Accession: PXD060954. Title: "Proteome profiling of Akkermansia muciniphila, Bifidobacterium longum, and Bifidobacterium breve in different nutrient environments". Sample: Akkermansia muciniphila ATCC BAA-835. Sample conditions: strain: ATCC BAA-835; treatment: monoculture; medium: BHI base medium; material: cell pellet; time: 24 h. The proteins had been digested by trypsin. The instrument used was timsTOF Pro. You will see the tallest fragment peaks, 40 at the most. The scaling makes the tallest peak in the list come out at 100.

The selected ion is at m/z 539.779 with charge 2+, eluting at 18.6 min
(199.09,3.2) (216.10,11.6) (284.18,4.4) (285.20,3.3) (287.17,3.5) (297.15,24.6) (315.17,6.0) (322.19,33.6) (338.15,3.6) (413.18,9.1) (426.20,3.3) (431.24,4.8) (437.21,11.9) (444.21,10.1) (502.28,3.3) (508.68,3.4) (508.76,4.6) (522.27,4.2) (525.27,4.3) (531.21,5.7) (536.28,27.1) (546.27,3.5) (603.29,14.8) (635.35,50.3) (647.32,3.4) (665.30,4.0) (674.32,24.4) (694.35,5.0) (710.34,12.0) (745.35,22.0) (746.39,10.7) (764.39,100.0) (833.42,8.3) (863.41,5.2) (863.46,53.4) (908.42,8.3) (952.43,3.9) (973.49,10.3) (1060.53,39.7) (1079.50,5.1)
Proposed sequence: NTVEVVDFR [99%]
Modifications: none
Chemical formula: C47H75N13O16
Theoretical neutral mass: 1077.5455 Da
Backbone bonds with an ion: 6 of 8
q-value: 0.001
From protein: Acetolactate synthase small subunit (Amuc_0809, B2UQA7)
Protein positions: 70-78
Protein's organism: Akkermansia muciniphila
Precursor neutral mass: 1077.543 Da
Labelled peaks:
216.10 b2
287.17 a3
297.15 b3-H2O
315.17 b3
322.19 y2
426.20 b4-H2O
437.21 y3
444.21 b4
525.27 b5-H2O
536.28 y4
635.35 y5
746.39 y6-H2O
764.39 y6
863.46 y7